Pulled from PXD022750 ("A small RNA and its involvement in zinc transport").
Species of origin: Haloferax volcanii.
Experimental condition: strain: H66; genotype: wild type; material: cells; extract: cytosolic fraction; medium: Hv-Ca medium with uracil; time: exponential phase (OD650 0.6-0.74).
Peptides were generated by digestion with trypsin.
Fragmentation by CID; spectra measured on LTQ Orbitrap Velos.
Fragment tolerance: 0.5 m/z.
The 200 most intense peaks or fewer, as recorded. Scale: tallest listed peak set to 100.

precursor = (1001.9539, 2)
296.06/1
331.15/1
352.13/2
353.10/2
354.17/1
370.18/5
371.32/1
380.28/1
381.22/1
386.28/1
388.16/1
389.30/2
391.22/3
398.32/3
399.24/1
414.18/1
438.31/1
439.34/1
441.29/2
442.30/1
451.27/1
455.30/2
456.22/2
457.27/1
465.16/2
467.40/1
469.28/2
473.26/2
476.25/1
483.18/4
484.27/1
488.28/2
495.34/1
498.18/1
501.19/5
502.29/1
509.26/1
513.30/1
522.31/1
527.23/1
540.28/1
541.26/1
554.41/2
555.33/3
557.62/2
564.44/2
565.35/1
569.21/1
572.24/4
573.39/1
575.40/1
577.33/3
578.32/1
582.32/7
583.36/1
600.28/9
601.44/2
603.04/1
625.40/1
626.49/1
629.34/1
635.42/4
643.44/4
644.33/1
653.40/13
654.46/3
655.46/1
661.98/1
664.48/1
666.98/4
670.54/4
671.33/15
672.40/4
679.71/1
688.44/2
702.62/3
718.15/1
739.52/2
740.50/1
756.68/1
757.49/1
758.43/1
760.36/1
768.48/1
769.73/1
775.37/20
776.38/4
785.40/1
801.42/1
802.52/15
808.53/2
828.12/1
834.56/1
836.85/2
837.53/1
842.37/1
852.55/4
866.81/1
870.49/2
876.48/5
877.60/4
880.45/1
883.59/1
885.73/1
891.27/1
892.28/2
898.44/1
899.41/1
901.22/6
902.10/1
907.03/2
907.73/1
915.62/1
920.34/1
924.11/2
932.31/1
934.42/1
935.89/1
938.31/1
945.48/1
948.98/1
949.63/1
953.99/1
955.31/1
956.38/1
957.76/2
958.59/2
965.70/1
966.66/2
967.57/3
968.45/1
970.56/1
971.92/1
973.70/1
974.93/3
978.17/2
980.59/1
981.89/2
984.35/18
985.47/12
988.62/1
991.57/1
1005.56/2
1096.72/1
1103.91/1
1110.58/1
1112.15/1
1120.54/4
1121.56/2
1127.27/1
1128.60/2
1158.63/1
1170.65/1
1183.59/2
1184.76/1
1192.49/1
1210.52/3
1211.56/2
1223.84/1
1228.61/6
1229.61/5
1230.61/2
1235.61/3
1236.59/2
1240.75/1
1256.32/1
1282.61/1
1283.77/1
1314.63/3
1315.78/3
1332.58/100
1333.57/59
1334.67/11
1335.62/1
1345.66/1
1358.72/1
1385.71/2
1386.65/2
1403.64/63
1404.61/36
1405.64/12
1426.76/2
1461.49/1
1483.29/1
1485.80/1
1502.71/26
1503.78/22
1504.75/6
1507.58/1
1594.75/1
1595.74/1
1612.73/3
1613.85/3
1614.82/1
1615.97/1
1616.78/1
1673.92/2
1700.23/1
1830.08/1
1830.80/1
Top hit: SDGAGIVAPDDETPTWSER [confident, 99%]
Modified residues: none
Cleavages seen: 10 of 18
Observed mass: 2001.893 Da
Fragment ions:
1332.58: y(11)
1403.64: y(12)
1333.57: y(11) isotope
1404.61: y(12) isotope
1502.71: y(13)
1503.78: y(13) isotope
775.37: y(6)
671.33: b(8)
653.40: b(8)-H2O
600.28: b(7)
582.32: b(7)-H2O
1228.61: b(13)
370.18: b(5)-H2O
1229.61: b(13) isotope
501.19: b(6)
876.48: y(7)
1120.54: y(9)
643.44: a(8)
776.38: y(6) isotope
483.18: b(6)-H2O
666.98: y(11) 2+
672.40: b(8) isotope
572.24: a(7)
654.46: b(8)-H2O isotope
1613.85: b(16) isotope
391.22: y(3)
1314.63: y(11)-H2O
1612.73: b(16)
1315.78: y(11)-H2O isotope
1235.61: y(10)
1210.52: b(13)-H2O
577.33: y(4)
601.44: b(7) isotope
1121.56: y(9) isotope
473.26: a(6)
836.85: y(15) 2+
1236.59: y(10) isotope
1211.56: b(13)-H2O isotope
583.36: b(7)-H2O isotope
484.27: b(6)-H2O isotope
371.32: b(5)-H2O isotope
578.32: y(4) isotope
502.29: b(6) isotope